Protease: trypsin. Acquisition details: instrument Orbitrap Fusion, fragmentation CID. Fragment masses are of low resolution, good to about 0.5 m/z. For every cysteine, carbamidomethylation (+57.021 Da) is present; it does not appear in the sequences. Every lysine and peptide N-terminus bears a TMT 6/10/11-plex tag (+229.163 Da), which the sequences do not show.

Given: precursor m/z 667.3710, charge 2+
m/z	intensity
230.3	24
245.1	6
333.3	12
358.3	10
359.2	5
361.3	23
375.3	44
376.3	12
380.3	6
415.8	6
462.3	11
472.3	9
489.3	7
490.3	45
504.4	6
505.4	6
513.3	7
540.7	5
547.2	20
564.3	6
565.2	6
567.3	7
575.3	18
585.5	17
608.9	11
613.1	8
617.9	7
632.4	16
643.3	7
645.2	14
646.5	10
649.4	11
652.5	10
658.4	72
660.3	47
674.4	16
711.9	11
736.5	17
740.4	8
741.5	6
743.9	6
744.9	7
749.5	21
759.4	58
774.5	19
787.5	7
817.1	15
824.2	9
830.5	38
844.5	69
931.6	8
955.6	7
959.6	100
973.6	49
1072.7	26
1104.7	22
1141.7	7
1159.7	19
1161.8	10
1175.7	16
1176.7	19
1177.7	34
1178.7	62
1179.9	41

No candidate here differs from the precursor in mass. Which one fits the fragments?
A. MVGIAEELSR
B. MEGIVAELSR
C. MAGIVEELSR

Candidate B. Matched b and y ions per candidate: 9 for A, 16 for B and 9 for C.

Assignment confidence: 99%
Ion assignments:
y3 375.3
y4 504.4
y5 575.3
y6 674.4
y7 787.5
y8 844.5
y9 973.6
b1 361.3
b2 490.3
b3 547.2
b4 660.3
b5 759.4
b6 830.5
b7 959.6
b8 1072.7
b9 1159.7
y2-NH3 245.1
y3-NH3 358.3
y9-H2O 955.6
b2-H2O 472.3
b4-NH3 643.3
b9-H2O 1141.7
a1 333.3
a2 462.3
a4 632.4
a7 931.6
p-H2O++ 658.4
y3 isotope 376.3